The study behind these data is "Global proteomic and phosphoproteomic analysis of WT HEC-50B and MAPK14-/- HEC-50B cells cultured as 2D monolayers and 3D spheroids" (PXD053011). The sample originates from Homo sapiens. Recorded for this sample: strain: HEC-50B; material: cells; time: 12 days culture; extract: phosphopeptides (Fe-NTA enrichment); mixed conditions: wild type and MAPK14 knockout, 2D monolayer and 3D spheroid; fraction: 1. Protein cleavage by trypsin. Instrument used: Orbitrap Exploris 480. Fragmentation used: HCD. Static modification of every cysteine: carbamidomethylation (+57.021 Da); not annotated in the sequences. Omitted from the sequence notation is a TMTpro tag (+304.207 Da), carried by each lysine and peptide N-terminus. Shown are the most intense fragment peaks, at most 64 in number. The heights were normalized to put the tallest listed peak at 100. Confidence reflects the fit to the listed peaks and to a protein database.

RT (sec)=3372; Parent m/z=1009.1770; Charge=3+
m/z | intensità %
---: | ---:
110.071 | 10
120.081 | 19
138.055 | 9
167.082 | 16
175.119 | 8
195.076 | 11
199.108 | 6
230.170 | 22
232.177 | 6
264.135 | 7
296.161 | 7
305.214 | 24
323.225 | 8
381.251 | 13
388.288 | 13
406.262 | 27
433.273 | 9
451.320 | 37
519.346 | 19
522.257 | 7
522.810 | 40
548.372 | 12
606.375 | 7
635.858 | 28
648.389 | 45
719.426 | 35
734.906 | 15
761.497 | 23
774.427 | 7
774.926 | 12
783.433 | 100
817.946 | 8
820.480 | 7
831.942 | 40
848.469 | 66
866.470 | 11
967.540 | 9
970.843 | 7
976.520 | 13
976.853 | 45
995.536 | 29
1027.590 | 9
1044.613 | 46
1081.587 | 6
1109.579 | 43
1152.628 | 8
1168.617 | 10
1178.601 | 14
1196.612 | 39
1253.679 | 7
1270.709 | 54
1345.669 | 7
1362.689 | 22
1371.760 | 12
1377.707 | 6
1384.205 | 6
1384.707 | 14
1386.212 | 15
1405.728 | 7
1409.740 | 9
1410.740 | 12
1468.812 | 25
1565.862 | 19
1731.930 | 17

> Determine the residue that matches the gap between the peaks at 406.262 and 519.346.
The distance between the peaks is 113.084, which fits the residue mass of leucine or isoleucine (L/I), 113.084.

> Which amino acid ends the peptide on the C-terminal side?
Lysine [K].

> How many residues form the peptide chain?
Its length is 22 residues.

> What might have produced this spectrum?
1) TLEAEFNSPS[Phospho]PPTPEPGEGPRK (0.99)

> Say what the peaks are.
783.433: y12++ | 848.469: b5 | 1270.709: y9 | 1044.613: y7 | 976.853: precursor-H3PO4+++ 13C | 648.389: b3 | 1109.579: b7 | 522.810: y7++ | 1196.612: b8 | 451.320: y1 | 719.426: b4 | 995.536: b6 | 635.858: y9++ | 406.262: b1 | 1468.812: y11 | 305.214: intact tag | 761.497: y4 | 1362.689: b10-H3PO4 | 120.081: imm(F) | 1565.862: y12 | 519.346: b2 | 1731.930: y14-H3PO4 | 734.906: y11++ | 1178.601: b8-H2O | 976.520: precursor-H3PO4+++ | 381.251: y4++ | 1371.760: y10 | 774.926: y12-NH3++ | 866.470: y14-H3PO4++ | 1168.617: a8 | 967.540: a6 | 1027.590: y7-NH3 | 817.946: y13-H3PO4++ | 774.427: y12-H2O++ | 820.480: a5 | 1253.679: y9-NH3 | 296.161: internal PPT | 522.257: internal PPTPE | 199.108: internal PT | 1081.587: a7

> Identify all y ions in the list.
y1, y4, y7, y9, y10, y11 and y12.

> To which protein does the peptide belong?
Shootin-1 (SHTN1, A0MZ66), residues 525 to 546.